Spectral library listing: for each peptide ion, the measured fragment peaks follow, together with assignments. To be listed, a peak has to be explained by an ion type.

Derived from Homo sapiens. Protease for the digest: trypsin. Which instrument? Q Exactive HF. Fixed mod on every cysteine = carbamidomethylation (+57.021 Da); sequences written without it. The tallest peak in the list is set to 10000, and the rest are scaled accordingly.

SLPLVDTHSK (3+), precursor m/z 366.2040
- mz 110.072 relInt 1560 label imm H
- mz 129.102 relInt 938 label y1-H2O+
- mz 130.086 relInt 311 label y1-NH3+
- mz 147.113 relInt 969 label y1+
- mz 173.129 relInt 10000 label a2+
- mz 183.149 relInt 4785 label internal-LP-CO
- mz 201.123 relInt 1366 label b2+
- mz 211.144 relInt 1753 label internal-LP
- mz 225.097 relInt 511 label internal-HS
- mz 234.145 relInt 647 label y2+
- mz 236.629 relInt 347 label y4++
- mz 239.114 relInt 702 label internal-TH
- mz 299.499 relInt 520 label y8+++
- mz 326.146 relInt 364 label internal-THS
- mz 371.204 relInt 696 label y3+
- mz 425.240 relInt 370 label internal-PLVD
- mz 448.745 relInt 359 label y8++
- mz 453.210 relInt 343 label internal-VDTH
- mz 454.240 relInt 365 label y4-H2O+
- mz 472.251 relInt 1365 label y4+
- mz 569.268 relInt 368 label y5-H2O+
- mz 587.278 relInt 1711 label y5+
- mz 668.336 relInt 459 label y6-H2O+
- mz 686.346 relInt 2430 label y6+
- mz 799.429 relInt 1140 label y7+
Probability: 0.99

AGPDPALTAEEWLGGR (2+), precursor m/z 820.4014
- mz 159.092 relInt 2782 label imm W
- mz 175.119 relInt 1501 label y1+
- mz 226.119 relInt 1821 label b3+
- mz 270.109 relInt 4124 label internal-GPD
- mz 289.161 relInt 1520 label y3+
- mz 341.146 relInt 2312 label b4+
- mz 509.236 relInt 960 label b6+
- mz 588.324 relInt 2206 label y5+
- mz 650.337 relInt 946 label y12++
- mz 717.369 relInt 2431 label y6+
- mz 846.408 relInt 2270 label y7+
- mz 917.447 relInt 5006 label y8+
- mz 1018.494 relInt 10000 label y9+
- mz 1131.585 relInt 5797 label y10+
- mz 1202.615 relInt 2465 label y11+
- mz 1299.670 relInt 9373 label y12+
Probability: 0.90